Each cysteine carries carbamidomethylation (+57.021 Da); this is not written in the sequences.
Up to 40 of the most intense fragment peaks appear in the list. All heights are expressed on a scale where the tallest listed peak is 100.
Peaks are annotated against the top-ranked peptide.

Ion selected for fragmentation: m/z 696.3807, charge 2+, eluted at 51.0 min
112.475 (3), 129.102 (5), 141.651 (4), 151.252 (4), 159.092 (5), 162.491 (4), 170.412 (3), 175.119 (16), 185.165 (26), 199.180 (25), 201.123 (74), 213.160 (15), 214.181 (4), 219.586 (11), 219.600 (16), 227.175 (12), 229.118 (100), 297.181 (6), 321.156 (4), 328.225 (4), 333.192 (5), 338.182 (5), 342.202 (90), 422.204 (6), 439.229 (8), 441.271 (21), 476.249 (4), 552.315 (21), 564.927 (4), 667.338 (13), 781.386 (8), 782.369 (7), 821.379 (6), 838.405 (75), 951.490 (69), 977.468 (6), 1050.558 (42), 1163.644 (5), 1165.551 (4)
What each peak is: 175.12 = y1 +R, 338.18 = y2 +Y, 439.23 = y3 +T, 552.32 = y4 +I, 667.34 = y5 +D, 781.39 = y6 +N, 838.41 = y7 +G, 951.49 = y8 +I, 476.25 = y8^2+, 1050.56 = y9 +V, 1163.64 = y10 +I, 229.12 = b2 +DI, 342.20 = b3 +I, 441.27 = b4 +V, 321.16 = y2-NH3, 422.20 = y3-NH3, 821.38 = y7-NH3, 201.12 = a2, 185.17 = int IV-CO, 199.18 = int II-CO, 213.16 = int IV, 227.18 = int II
Proposed peptides:
1. DIIVIGNDITYR (prob. 99%)
Molecular formula: C62H102N16O20
Calculated mass: 1390.7456 Da
Mass error: +0.9 ppm
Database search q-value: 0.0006
Source protein: Acetyl-CoA carboxylase 1 (Acaca, Q5SWU9)
Species: Mus musculus
Measured neutral mass: 1390.747 Da
Residues the ladder does not order: D1-I2

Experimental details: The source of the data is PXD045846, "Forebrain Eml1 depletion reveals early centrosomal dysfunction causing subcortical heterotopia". Source organism: Mus musculus. Recorded for this sample: strain: Neuro2A; material: cells; genotype: BioID-EML1 wild type; treatment: biotin; dose: 0.05 mM; extract: streptavidin pull-down of biotinylated proteins. The proteins had been digested by trypsin. Precursors were fragmented using HCD; instrument: Q Exactive.